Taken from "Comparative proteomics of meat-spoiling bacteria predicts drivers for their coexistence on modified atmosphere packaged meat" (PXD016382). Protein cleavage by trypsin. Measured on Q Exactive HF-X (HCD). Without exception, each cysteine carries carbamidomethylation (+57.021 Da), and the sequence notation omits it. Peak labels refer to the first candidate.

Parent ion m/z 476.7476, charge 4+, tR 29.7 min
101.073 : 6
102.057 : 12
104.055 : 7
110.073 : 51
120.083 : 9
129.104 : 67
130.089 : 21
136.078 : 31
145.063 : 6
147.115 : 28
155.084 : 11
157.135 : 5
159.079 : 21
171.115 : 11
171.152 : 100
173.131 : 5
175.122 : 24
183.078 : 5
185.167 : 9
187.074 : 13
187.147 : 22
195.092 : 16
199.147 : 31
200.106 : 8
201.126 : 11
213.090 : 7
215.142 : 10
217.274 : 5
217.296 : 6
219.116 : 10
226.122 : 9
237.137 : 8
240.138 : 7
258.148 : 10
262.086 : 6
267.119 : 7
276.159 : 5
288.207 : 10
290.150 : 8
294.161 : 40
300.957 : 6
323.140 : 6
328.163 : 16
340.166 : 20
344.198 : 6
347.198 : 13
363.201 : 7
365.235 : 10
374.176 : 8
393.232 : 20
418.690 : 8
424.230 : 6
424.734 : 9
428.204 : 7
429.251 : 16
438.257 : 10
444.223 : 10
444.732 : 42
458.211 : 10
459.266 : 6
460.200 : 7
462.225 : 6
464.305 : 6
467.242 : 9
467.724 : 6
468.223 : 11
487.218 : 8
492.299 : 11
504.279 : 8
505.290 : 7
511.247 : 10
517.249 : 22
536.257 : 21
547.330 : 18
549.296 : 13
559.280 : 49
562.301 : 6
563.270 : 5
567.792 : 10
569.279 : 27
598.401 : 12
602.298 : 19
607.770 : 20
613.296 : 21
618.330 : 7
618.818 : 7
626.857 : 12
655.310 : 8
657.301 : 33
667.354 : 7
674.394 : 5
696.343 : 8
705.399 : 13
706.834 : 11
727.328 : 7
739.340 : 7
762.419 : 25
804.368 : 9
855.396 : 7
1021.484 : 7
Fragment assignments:
- a2, 171.152
- y1-H2O, 129.104
- imm(H), 110.073
- y5, 559.280
- internal VGH, 294.161
- y11 2+, 657.301
- b2, 199.147
- y1, 147.115
- y15 3+, 569.279
- y13 3+, 517.249
- y14 3+, 536.257
- y1-NH3, 130.089
- y10 2+, 607.770
- y6-NH3 2+, 340.166
- internal VVGH, 393.232
- y16 3+, 602.298
- y3, 347.198
- imm(E), 102.057
- b5, 492.299
- y12 2+, 706.834
- y8-H2O 2+, 468.223
- y2-H2O, 258.148
- y6, 696.343
- y4, 462.225
- imm(Q), 101.073
- a5, 464.305
- y2, 276.159
Rank 1: VVVGHVVTCEQHPN[Deamidated]AEK
Conf.: almost certain, 99%
Formula: C81H130N24O27S | Mass error: +18.6 ppm | Bonds covered: 13 of 16 | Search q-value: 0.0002 | Taxon: Brochothrix thermosphacta | Precursor neutral mass: 1902.961 Da